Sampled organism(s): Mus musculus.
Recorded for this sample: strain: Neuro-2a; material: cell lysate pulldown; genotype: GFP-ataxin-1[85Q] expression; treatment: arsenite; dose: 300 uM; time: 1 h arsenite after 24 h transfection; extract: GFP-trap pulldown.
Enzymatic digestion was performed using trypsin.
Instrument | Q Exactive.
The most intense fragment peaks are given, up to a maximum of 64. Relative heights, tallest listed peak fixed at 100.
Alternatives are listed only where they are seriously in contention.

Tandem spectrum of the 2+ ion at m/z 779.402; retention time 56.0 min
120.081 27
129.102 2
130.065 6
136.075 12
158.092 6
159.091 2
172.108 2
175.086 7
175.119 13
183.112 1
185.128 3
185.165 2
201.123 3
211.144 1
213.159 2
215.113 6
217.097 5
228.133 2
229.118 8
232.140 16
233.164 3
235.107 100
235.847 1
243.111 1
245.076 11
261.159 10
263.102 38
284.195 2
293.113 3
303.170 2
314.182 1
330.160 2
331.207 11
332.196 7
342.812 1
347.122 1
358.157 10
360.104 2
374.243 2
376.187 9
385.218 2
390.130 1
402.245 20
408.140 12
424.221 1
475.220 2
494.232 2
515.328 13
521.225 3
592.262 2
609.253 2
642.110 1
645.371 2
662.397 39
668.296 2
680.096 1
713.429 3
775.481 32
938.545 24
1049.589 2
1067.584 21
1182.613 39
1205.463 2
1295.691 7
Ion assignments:
175.119	y1
232.140	y2
331.207	y3
402.245	y4
515.328	y5
662.397	y6
775.481	y7
938.545	y8
1067.584	y9
1182.613	y10
1295.691	y11
263.102	b2
376.187	b3
158.092	y1-NH3
215.113	y2-NH3
314.182	y3-NH3
385.218	y4-NH3
645.371	y6-NH3
235.107	a2
185.128	internal LA
201.123	internal LD-CO
228.133	internal AVG
229.118	internal LD
233.164	internal FL-CO
245.076	internal DE
261.159	internal FL
284.195	internal LAV
293.113	internal EY
332.196	internal FLA
358.157	internal LDE
374.243	internal IFL
390.130	internal DEY-H2O
408.140	internal DEY
424.221	internal YIF
521.225	internal LDEY
120.081	immonium F
136.075	immonium Y
Putative IDs:
1. DFLDEYIFLAVGR: 99%
Share of listed intensity explained: 90% | Bond coverage: 11 of 12 | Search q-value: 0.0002 | Measured neutral mass: 1556.789 Da | Order taken from the database: D1-F2